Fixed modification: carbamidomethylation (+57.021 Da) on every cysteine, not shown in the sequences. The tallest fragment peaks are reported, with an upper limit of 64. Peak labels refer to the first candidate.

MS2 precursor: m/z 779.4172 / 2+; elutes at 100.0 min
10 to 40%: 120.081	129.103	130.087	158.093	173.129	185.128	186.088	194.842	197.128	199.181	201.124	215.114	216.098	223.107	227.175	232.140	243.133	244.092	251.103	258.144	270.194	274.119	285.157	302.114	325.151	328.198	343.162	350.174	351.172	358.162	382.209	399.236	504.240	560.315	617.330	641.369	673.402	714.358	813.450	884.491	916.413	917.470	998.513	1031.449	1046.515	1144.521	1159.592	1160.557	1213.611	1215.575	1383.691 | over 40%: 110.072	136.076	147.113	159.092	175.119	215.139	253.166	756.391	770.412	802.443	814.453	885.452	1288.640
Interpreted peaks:
m/z 756.391: b(6)
m/z 802.443: y(7)
m/z 175.119: y(1)
m/z 253.166: b(2)-NH3
m/z 1288.640: y(11)
m/z 215.139: internal EL-CO
m/z 770.412: precursor-H2O²⁺
m/z 917.470: y(8)
m/z 1213.611: b(10)
m/z 358.162: internal LED
m/z 243.133: internal EL
m/z 382.209: b(3)-NH3
m/z 216.098: internal SQ
m/z 1046.515: y(9)
m/z 673.402: y(6)
m/z 158.093: y(1)-NH3
m/z 232.140: y(2)
m/z 1159.592: y(10)
m/z 270.194: b(2)
m/z 641.369: b(5)
m/z 201.124: internal LS
m/z 560.315: y(5)
m/z 215.114: y(2)-NH3
m/z 328.198: y(3)-NH3
m/z 998.513: b(8)
m/z 714.358: y(12)-NH3²⁺
m/z 173.129: internal LS-CO
m/z 399.236: b(3)
Possible peptides:
1. IRELEDELSQIGR, 99%
PTMs: none; Calculated mass: 1556.8158 Da; Bond coverage: 10 of 12; Source protein: Rootletin-like coiled-coil domain-containing protein (lfi-1, A0A5E4LWV7); Protein's organism: Caenorhabditis elegans; Measured neutral mass: 1556.820 Da; Stretches of unproven order: I1-R2, S9-Q10

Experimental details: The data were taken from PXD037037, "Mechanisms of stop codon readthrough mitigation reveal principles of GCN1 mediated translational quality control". The study covers Caenorhabditis elegans and Homo sapiens. The enzyme used for digestion was trypsin. Instrument: Q Exactive HF; fragmentation: HCD.